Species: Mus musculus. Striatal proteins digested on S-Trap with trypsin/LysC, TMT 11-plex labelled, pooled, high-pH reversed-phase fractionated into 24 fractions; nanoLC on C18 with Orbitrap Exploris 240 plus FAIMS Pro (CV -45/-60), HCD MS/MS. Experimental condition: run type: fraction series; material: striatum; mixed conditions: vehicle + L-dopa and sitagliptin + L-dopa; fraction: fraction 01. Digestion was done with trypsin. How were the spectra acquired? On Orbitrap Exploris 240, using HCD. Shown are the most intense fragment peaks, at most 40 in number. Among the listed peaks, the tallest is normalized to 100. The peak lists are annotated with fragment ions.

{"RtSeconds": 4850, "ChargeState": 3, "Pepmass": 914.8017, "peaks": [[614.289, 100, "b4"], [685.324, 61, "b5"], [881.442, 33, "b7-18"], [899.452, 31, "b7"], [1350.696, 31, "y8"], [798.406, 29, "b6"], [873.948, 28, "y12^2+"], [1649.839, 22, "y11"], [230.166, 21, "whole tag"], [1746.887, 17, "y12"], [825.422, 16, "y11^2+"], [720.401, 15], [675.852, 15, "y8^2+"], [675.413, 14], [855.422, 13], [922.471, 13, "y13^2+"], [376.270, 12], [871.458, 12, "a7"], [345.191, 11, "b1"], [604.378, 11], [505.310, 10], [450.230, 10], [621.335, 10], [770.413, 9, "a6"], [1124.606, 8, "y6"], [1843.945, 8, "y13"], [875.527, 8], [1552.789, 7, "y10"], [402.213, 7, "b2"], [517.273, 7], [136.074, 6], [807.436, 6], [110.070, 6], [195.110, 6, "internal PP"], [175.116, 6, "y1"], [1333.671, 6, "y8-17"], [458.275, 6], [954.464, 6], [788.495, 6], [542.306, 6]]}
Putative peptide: (tmt)-DGPN(deam)ALTPPPTTPEWVK(tmt)FC(cam)R (confidence 98%)
Chemical formula: C119[13C]8H194N28[15N]2O35S | Theoretical neutral mass: 2741.4253 Da | Explained intensity: 77% | Order not fixed by the main ion series: P3-N4, P13-E14, W15-C19